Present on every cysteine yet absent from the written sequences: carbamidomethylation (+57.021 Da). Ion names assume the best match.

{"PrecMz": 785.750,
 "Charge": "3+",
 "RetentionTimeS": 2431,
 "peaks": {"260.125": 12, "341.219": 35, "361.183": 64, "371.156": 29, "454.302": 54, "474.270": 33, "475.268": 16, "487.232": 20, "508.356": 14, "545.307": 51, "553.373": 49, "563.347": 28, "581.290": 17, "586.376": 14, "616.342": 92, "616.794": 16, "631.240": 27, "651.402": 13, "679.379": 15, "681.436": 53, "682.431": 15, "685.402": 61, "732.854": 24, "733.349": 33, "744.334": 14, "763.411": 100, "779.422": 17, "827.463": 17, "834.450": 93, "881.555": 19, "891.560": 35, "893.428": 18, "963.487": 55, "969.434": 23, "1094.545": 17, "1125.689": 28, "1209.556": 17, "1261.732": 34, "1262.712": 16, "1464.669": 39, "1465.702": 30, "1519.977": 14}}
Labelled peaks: {"361.183": "y3 +GER", "474.270": "y4 +L", "545.307": "y5 +A", "616.342": "y6 +A", "763.411": "y7 +F", "834.450": "y8 +A", "963.487": "y9 +E", "1094.545": "y10 +M", "1209.556": "y11 +D", "1464.669": "y14 +PSA", "732.854": "y14^2+", "341.219": "b4", "454.302": "b5 +L", "553.373": "b6 +V", "681.436": "b7 +Q", "891.560": "b9 +PL", "1261.732": "b13", "893.428": "y17-17^2+", "371.156": "int PSAD", "581.290": "int PLPSAD", "631.240": "int PSADME", "733.349": "y14^2+ isotope"}
Proposed peptide: VAGLLVQPLPSADMEAFAALGER
Confidence in the match: 99%
Mods: none
Elemental formula: C105H171N27O32S
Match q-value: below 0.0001
Organism: Myxococcus xanthus
Observed mass: 2354.228 Da
Order not fixed by the main ion series: V1-L4, P8-L9, P10-A12, G21-R23

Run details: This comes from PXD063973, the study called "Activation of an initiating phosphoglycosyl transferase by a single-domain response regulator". Origin (species): Myxococcus xanthus DK 1622. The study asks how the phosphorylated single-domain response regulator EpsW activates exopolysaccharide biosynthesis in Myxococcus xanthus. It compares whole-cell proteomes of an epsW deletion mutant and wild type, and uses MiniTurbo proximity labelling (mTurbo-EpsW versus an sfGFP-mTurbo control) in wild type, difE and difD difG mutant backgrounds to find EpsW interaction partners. Sample details: strain: DK1622 background; material: cells. Protein cleavage by trypsin. Instrument used: Orbitrap Exploris 480. Fragmentation used: HCD.